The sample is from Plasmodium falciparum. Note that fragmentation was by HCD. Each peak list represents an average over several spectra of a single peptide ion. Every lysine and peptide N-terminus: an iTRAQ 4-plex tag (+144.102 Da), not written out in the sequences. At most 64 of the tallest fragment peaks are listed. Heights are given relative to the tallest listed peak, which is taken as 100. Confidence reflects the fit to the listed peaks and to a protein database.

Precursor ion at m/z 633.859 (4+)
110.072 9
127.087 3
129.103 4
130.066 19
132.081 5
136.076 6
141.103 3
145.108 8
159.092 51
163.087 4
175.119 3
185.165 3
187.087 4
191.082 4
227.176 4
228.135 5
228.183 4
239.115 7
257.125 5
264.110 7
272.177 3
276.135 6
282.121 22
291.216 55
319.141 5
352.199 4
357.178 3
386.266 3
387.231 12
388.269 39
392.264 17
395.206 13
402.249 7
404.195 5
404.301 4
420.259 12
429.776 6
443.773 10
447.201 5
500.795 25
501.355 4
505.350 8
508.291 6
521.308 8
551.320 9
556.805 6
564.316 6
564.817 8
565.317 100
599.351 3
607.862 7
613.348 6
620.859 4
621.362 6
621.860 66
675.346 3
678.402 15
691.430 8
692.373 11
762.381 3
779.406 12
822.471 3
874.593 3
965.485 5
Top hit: KQNNLNELIVLWSGNTEK
Match confidence: 99%
Chemical formula: C104[13C]9H186N29[15N]3O33 | Matched intensity: 59% | Species: Plasmodium falciparum | Order not fixed by the main ion series: K1-N4, V10-L11, G14-N15
Fragment ions: whole tag at 145.108, imm. W at 159.092, internal-LI at 227.176, internal-NL at 228.135, y(1) at 291.216, internal-LNE at 357.178, b(4)++ at 387.231, y(2)-H2O at 402.249, y(2) at 420.259, b(5)++ at 443.773, b(6)++ at 500.795, y(3) at 521.308, b(7)-NH3++ at 556.805, b(7)++ at 565.317, b(8)-NH3++ at 613.348, b(8)++ at 621.860, y(5)-NH3 at 675.346, b(9)++ at 678.402, y(5) at 692.373, y(6)-NH3 at 762.381, y(6) at 779.406, y(7) at 965.485